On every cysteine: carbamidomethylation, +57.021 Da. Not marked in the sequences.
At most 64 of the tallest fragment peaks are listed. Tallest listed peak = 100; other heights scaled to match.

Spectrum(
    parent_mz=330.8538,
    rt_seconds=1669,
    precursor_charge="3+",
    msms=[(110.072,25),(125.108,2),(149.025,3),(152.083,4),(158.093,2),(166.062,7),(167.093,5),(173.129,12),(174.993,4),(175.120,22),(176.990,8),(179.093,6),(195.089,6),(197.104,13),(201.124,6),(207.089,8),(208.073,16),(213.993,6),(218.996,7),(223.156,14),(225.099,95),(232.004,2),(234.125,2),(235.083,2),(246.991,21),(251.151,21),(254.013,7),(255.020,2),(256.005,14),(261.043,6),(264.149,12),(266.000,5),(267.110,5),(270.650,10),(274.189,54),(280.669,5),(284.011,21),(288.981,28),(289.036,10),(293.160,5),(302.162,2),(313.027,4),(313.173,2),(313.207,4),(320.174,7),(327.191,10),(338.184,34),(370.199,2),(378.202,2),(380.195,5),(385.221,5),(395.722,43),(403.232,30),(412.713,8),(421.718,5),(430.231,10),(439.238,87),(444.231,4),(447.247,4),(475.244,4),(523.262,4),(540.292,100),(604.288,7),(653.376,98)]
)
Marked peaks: y1 175.120; y2 274.189; y3 403.232; y4 540.292; y4++ 270.650; y5 653.376; y5++ 327.191; y6++ 395.722; y6+++ 264.149; y7++ 439.238; y7+++ 293.160; b2 201.124; b3 338.184; y1-NH3 158.093; y3-H2O 385.221; y4-NH3 523.262; y7-H2O++ 430.231; b3-H2O 320.174; a2 173.129; int. SH-CO 197.104; int. SH-H2O 207.089; int. HL-CO 223.156; int. SH 225.099; int. HL 251.151; int. HE 267.110; int. LHE 380.195; int. SHLH 475.244; imm. H 110.072
Candidate: LSHLHEVR (almost certain, 99%)
Modified residues: none | Calculated mass: 989.5407 Da | Precursor neutral mass: 989.540 Da | Order not fixed by the main ion series: none

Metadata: The sample material stems from Homo sapiens. Ion dissociation was performed by HCD.